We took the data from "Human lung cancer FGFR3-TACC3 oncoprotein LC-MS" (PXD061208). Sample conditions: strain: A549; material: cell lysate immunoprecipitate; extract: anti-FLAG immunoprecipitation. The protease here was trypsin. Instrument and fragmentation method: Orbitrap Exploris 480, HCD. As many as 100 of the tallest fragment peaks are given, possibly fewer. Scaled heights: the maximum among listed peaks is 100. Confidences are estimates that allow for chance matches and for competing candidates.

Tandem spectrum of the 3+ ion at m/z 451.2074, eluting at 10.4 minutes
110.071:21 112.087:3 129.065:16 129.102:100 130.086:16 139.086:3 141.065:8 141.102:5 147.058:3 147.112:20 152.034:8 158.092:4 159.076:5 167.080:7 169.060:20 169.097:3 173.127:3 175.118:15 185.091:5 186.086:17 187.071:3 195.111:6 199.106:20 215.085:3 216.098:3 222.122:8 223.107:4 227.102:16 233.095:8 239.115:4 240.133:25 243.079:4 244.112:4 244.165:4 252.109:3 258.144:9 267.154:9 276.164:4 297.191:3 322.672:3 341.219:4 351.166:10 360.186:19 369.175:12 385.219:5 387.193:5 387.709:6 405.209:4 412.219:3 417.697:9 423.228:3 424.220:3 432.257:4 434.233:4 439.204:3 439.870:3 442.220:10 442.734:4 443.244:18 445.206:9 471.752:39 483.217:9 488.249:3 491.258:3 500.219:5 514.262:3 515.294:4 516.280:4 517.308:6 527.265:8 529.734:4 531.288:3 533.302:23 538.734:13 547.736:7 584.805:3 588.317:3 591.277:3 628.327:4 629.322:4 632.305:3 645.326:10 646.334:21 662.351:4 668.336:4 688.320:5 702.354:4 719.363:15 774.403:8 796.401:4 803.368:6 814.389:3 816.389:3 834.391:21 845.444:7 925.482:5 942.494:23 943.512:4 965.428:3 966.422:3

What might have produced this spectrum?
EKEMN[Deamidated]GETREK
Estimated confidence: 99%

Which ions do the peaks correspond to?
y1: 147.112
y3: 432.257
y4: 533.302
y4^2: 267.154
y5: 662.351
y6: 719.363
y6^2: 360.186
y7: 834.391
y7^2: 417.697
y8: 965.428
y8^2: 483.217
y9^2: 547.736
b2: 258.144
b9^2: 538.734
y1-H2O: 129.102
y1-NH3: 130.086
y4-H2O: 515.294
y4-NH3: 516.280
y5-H2O^2: 322.672
y7-H2O: 816.389
b2-H2O: 240.133
b3-H2O: 369.175
b3-H2O^2: 185.091
b4-H2O: 500.219
b9-H2O^2: 529.734
p-H2O^3: 445.206
immonium R-NH3: 112.087

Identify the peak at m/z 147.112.
The signal at m/z 147.112 corresponds to y1, namely the last residue (K), charge 1+.

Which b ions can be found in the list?
b2 and b9.